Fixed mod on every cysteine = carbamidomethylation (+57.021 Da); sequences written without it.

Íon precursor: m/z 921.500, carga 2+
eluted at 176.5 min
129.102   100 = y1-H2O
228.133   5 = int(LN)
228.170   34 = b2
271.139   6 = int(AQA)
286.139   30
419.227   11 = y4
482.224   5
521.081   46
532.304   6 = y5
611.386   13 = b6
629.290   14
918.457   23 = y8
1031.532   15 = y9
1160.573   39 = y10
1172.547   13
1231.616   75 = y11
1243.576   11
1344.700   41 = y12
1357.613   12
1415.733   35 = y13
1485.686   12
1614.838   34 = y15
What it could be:
1) VKAQALAEIEQELNSAK (99%)
Modifications: none; Chemical formula: C79H136N22O28; Calculated mass: 1840.9894 Da; Cleavages seen: 9 of 16; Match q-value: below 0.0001; Taxon: Pseudomonas putida
Further peaks fit a co-eluting peptide: GDIAGANADTLDVFGDYK [z=2] - 286.139 (b3) | 482.224 (y4) | 629.290 (y5) | 1172.547 (y10) | 1243.576 (y11) | 1485.686 (y14)

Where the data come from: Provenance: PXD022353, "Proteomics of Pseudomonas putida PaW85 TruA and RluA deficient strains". Sample: Pseudomonas putida KT2440. Digestion was done with trypsin. Tandem mass spectra were obtained on LTQ Orbitrap XL.